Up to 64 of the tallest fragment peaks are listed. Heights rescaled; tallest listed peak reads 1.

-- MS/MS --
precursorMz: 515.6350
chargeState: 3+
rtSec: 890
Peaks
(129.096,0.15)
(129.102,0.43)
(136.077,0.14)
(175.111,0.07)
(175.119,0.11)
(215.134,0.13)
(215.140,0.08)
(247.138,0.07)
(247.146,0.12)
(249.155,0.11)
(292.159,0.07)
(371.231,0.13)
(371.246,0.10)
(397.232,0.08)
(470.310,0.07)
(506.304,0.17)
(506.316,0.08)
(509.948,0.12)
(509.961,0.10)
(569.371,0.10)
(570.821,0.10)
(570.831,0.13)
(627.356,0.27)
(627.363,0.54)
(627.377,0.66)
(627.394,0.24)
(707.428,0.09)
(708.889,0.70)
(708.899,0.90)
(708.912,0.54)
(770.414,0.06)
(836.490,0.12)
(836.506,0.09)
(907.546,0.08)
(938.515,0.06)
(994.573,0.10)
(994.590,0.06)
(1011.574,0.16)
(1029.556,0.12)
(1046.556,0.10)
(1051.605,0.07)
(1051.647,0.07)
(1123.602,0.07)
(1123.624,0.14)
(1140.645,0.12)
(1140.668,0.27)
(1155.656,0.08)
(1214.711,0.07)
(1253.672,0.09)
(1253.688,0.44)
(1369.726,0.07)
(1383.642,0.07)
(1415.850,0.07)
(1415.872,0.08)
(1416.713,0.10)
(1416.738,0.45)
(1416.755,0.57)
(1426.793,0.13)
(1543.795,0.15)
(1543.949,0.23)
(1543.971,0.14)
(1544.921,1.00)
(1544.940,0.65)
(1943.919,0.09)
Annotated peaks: 136.077 -> Imm-Y | 175.119 -> y1 | 371.246 -> y3 | 470.310 -> y4 | 506.304 -> y10(2+) | 509.961 -> parent-NH3(3+) | 569.371 -> y5 | 570.831 -> y11(2+) | 627.356 -> b12-H2O(2+) | 627.363 -> y12(2+) | 708.899 -> y13(2+) | 836.506 -> y8-NH3 | 907.546 -> y9-NH3 | 994.573 -> y10-NH3 | 1123.624 -> y11-NH3 | 1140.645 -> y11 | 1253.688 -> b12-H2O
Sequences that fit:
1. KYLESAGARVVPVR	firm, 99%
PTMs: none
Elemental formula: C69H117N21O19
Theoretical neutral mass: 1543.8835 Da
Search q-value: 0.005
Protein's organism: Homo sapiens
Neutral mass: 1543.883 Da
Stretches of unproven order: S5-R9, P12-V13

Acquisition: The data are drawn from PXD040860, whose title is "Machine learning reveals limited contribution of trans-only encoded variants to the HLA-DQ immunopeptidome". Organism of origin: Homo sapiens. The sample: run type: fraction series; strain: IHW09043; material: HLA-homozygous B lymphoblastoid cells; medium: RPMI with 15% fetal bovine serum and sodium pyruvate; extract: HLA-DQ-bound peptides (SPVL3 antibody affinity eluate); fraction: RP-HPLC fraction 18. The peptides under study were measured in the absence of a protease digestion step. What were the spectra measured on? TripleTOF 5600.